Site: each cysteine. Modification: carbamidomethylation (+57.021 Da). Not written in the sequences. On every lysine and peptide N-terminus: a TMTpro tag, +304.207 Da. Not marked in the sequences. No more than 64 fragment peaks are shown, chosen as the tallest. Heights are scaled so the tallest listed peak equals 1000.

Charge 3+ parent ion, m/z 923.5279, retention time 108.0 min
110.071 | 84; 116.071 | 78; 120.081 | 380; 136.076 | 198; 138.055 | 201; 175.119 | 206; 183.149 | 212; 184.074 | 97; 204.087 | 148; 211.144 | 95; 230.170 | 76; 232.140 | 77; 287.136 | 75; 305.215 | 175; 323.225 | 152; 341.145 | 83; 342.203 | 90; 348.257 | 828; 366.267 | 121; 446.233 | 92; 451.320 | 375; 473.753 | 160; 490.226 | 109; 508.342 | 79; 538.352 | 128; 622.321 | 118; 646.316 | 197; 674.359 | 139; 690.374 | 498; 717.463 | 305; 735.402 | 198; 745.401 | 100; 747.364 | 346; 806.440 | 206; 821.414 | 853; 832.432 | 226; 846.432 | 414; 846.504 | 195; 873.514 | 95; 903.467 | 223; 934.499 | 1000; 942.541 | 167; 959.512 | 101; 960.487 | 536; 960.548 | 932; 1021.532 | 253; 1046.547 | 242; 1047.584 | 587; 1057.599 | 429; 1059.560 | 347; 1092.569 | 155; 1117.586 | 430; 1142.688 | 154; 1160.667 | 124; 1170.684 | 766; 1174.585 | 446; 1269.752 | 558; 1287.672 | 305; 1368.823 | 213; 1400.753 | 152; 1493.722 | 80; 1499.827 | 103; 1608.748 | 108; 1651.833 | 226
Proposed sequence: WLIEGGPLVVLLDVGASAWALER
Confidence in the match: 0.99
Error: +0.8 ppm
Intensity explained: 41%
Bonds covered: 16 of 22
Taxon: Rattus norvegicus
Neutral mass: 2767.562 Da
Stretches of unproven order: W1-I3, W19-E22
Peak identities: 175.119 is y1 | 287.136 is y2-17 | 305.215 is tag ion | 341.145 is internal-EGGP | 342.203 is internal-LLD | 674.359 is y5 | 717.463 is b3 | 745.401 is y6 | 832.432 is y7 | 846.504 is b4 | 903.467 is y8 | 942.541 is b6-18 | 960.487 is y9 | 960.548 is b6 | 1057.599 is b7 | 1059.560 is y10 | 1142.688 is a8 | 1170.684 is b8 | 1174.585 is y11 | 1269.752 is b9 | 1287.672 is y12 | 1368.823 is b10 | 1400.753 is y13 | 1499.827 is y14

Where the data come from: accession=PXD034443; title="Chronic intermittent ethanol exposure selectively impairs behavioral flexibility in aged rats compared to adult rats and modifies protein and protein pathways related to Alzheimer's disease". Origin (species): Rattus norvegicus. The sample: material: hippocampus; time: aged (70 weeks old at start); tmt mix: ethanol gavage and water gavage rats; fraction: 22. The proteins had been digested by trypsin. Data were collected on Q Exactive HF.